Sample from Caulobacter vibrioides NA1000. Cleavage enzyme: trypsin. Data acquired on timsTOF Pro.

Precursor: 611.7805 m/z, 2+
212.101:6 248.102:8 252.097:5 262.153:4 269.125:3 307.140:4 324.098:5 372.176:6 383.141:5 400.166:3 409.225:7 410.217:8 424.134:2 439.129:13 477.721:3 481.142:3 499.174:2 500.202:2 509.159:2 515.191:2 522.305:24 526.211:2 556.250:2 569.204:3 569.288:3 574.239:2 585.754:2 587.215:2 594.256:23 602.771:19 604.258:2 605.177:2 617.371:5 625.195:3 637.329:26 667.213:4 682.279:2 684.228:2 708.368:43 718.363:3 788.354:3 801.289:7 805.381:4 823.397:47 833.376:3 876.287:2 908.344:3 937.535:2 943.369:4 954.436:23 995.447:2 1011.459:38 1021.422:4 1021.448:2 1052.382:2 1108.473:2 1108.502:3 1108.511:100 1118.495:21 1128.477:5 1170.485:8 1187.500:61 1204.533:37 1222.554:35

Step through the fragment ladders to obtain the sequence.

The precursor ion at m/z 611.7805 carries charge 2+, so its neutral mass is 1221.546 Da.

y fragments, read from the C-terminus, starting with one water and one proton (19.018):
y2 262.153: +243.135 = a gap, perhaps D + K, or R + S
y4 522.305: +260.152 = a gap, perhaps F + L/I
y5 637.329: +115.024 = D
y6 708.368: +71.039 = A
y7 823.397: +115.029 = D
y8 954.436: +131.039 = M
y9 1011.459: +57.023 = G
y10 1108.511: +97.052 = P
Intact peptide (MH+) less the final y ion: 114.04 = N

Reading from the N-terminal end, the b series starts at a proton (1.007):
b2 212.101: +211.094 = a gap, perhaps N + P
b3 269.125: +57.024 = G
b4 400.166: +131.041 = M
b5 515.191: +115.025 = D

Reading, N- to C-terminus: NPGMDAD{260.152}{243.135} (unresolved stretches are given as masses).

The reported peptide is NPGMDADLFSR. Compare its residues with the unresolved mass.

LF accounts for the 260.152 gap (calc. 260.152).
SR accounts for the 243.135 gap (calc. 243.133).
Whole peptide: calculated 1221.545 Da, measured 1221.546.

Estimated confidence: 99%
Peak assignments: b2 = 212.101, b3-NH3 = 252.097, y2 = 262.153, b3 = 269.125, b4-NH3 = 383.141, b4 = 400.166, y8^2 = 477.721, b5 = 515.191, y4 = 522.305, b6-NH3 = 569.204, internal PGMDAD = 587.215, parent-H2O^2 = 602.771, y5 = 637.329, b7-NH3 = 684.228, y6 = 708.368, y7-H2O = 805.381, y7 = 823.397, y8 = 954.436, y9 = 1011.459, y10 = 1108.511, parent = 1222.554